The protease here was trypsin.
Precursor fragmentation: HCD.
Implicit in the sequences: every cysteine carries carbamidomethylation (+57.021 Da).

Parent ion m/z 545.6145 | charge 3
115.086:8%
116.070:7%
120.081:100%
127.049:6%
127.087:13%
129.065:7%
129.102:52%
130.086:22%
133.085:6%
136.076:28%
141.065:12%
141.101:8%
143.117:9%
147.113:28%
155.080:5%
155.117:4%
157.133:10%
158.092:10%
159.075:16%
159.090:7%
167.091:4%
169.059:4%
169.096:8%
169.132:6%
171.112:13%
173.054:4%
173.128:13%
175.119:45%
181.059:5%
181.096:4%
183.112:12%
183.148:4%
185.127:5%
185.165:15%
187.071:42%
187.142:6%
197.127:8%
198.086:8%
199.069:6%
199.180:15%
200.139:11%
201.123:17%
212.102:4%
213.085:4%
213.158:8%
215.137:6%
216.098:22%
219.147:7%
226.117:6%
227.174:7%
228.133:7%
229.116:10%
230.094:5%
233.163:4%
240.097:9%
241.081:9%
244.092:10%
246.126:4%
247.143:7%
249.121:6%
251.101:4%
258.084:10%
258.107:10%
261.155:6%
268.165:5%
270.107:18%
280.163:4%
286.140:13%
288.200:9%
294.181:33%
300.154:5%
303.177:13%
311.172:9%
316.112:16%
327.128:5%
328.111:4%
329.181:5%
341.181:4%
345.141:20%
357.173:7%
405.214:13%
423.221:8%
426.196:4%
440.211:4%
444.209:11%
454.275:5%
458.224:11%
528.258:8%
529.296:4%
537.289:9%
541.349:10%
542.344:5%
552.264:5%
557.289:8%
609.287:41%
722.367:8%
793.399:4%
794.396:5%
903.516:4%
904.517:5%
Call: ISQEVLGDALGEEFK
Estimated confidence: low
Lower-ranked matches: ISQEVIGDALGEEFK, low
What each peak is (best match): 147.113 y1+; 294.181 y2+; 423.221 y3+; 552.264 y4+; 609.287 y5+; 722.367 y6+; 793.399 y7+; 201.123 b2+; 329.181 b3+; 458.224 b4+; 557.289 b5+; 129.102 y1-H2O+; 130.086 y1-NH3+; 405.214 y3-H2O+; 183.112 b2-H2O+; 311.172 b3-H2O+; 440.211 b4-H2O+; 173.128 a2+; 529.296 a5+; 244.092 int GDA; 286.140 int LGD; 300.154 int DAL; 316.112 int GEE; 327.128 int SQE-H2O; 345.141 int SQE; 357.173 int QEV; 444.209 int SQEV; 120.081 immonium F